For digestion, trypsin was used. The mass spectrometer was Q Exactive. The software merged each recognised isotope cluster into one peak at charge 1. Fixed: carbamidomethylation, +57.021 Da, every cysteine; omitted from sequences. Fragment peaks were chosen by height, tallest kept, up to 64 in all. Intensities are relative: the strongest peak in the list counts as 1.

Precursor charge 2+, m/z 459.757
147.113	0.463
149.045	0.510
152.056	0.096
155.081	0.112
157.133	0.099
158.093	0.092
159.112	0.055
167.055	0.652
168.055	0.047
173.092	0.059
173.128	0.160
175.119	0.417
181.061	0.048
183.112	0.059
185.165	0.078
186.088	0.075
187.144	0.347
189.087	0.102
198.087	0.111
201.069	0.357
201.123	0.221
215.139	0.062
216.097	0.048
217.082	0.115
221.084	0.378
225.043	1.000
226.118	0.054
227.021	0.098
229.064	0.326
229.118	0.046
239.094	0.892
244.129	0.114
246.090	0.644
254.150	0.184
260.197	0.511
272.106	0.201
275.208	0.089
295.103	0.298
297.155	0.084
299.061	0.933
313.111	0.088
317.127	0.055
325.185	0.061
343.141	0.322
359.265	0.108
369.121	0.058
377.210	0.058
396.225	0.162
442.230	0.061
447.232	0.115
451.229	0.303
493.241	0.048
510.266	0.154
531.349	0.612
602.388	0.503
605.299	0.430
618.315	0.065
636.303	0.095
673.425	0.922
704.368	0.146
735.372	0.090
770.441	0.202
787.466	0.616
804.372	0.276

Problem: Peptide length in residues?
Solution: A total of 9 residues.

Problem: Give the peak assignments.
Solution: 147.11 y1 +K | 260.20 y2 +I | 359.27 y3 +V | 531.35 y5 +AT | 602.39 y6 +A | 673.43 y7 +A | 787.47 y8 +N | 246.09 b2 +MN | 317.13 b3 +A | 770.44 y8-17 | 229.06 b2-17 | 226.12 internal-AAT-18 | 244.13 internal-AAT

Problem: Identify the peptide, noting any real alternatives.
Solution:
1. MNAAATVIK (99%)

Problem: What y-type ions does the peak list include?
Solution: y1, y2, y3, y5, y6, y7 and y8.

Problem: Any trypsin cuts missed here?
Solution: It has none.